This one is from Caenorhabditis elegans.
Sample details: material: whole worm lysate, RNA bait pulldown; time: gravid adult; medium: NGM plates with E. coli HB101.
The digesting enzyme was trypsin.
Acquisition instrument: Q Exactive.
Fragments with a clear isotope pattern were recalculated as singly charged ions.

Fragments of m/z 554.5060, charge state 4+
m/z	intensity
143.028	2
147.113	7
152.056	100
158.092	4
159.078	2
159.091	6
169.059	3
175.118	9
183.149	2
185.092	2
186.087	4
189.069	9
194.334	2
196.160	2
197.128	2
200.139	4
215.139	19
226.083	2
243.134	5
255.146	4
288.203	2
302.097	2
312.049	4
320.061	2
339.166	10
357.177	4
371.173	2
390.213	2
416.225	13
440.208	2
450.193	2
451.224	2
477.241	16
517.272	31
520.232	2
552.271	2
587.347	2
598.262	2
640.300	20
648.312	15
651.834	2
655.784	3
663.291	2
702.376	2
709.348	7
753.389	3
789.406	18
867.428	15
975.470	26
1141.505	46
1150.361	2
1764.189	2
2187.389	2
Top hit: IEHAHYQFDPSNQMTGSPR, 99%
Modifications: none
Chemical formula: C95H139N29O31S
Theoretical neutral mass: 2213.9912 Da
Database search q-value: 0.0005
Source protein: Mediator of RNA polymerase II transcription subunit 13 (let-19, Q93442)
Neutral mass: 2213.995 Da
Order taken from the database: I1-E2, H3-A4, H5-Q7, F8-D9, P10-Q13, G16-P18
Labelled peaks: 158.092 [y1-NH3], 175.118 [y1], 215.139 [a2], 243.134 [b2], 255.146 [y2-NH3], 416.225 [y4], 440.208 [b7^2], 451.224 [b4], 517.272 [y5], 648.312 [y6], 1141.505 [b9]